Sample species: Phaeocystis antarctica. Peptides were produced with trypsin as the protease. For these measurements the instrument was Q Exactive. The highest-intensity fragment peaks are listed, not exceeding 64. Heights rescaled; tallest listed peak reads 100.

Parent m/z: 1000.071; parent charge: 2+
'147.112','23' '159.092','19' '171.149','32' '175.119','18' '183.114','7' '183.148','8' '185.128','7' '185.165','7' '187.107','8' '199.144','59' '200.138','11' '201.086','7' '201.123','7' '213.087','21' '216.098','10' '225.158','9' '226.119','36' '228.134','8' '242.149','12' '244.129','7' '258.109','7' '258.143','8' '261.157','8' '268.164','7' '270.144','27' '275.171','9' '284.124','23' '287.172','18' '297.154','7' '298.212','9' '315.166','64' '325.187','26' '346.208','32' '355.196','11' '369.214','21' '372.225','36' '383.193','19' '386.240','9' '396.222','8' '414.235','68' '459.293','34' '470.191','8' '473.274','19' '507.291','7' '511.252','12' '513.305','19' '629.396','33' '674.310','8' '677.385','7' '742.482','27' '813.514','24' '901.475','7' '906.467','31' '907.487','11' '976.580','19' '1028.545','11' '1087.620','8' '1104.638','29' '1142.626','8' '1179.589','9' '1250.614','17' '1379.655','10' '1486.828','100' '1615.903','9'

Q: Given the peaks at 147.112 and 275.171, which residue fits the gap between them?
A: Gap: 128.059 | Match: glutamine (Q) | Residue mass: 128.059

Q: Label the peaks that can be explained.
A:
147.112 → y1 +K
275.171 → y2 +Q
346.208 → y3 +A
459.293 → y4 +I
629.396 → y6 +GL
742.482 → y7 +L
813.514 → y8 +A
976.580 → y9 +Y
1104.638 → y10 +Q
1486.828 → y14
199.144 → b2 +VV
298.212 → b3 +V
513.305 → b6 +SGA
258.143 → y2-NH3
1087.620 → y10-NH3
171.149 → a2
216.098 → int SGA
226.119 → int GAP
242.149 → int ALG
244.129 → int VSG
284.124 → int APD
315.166 → int VSGA
383.193 → int PDAV
511.252 → int PDAVQ
674.310 → int PDAVQY

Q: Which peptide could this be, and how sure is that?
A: VVVSGAPDAVQYALGLIAQK (highly likely, 90%)